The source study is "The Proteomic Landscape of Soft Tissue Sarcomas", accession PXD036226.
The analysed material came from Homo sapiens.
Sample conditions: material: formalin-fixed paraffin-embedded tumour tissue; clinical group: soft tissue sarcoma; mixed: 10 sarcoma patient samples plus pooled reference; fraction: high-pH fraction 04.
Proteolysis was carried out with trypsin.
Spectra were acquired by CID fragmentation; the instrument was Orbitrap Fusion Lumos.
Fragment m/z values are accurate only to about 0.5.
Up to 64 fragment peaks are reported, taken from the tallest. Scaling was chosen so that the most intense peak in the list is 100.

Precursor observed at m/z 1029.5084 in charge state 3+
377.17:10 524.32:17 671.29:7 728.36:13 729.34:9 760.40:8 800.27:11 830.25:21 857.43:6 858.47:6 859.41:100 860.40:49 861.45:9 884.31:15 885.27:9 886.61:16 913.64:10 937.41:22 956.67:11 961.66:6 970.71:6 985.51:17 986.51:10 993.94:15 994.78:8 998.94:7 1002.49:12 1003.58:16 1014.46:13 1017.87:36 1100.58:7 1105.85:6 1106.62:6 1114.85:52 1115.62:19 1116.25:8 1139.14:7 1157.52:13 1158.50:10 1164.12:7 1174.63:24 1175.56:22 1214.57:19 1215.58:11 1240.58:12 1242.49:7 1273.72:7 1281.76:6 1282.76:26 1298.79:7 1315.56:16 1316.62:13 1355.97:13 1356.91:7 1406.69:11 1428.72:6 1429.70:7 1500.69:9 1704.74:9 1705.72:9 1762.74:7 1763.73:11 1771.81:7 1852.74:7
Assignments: 377.17 y3; 524.32 y4; 728.36 y6; 760.40 b6; 830.25 b15^2+; 857.43 y7; 859.41 b7; 860.40 b7 isotope; 886.61 b16^2+; 937.41 b17^2+; 956.67 b18-18^2+ or b8; 993.94 b19^2+; 1106.62 b21-18^2+; 1114.85 y21^2+; 1157.52 y10; 1158.50 y10 isotope; 1164.12 y22^2+; 1214.57 y11; 1315.56 y12; 1316.62 y12 isotope; 1355.97 b25^2+; 1428.72 y13; 1429.70 y13 isotope; 1771.81 b16
Rank 1: [+229.1629]-MGPSSAVPGDSMQLAITGGNEEGFFTTR
Assignment confidence: very high, 99%
Mods: a TMT 6/10/11-plex tag on the N-terminus
Molecular formula: C129[13C]4H209N34[15N]O45S2
Monoisotopic mass: 3085.4688 Da
Precursor mass error: +11.2 ppm
Intensity explained: 51%
Organism: Homo sapiens
Observed mass: 3085.503 Da
Stretches of unproven order: M1-A6, P8-A15, N20-E21, G23-F24, T26-R28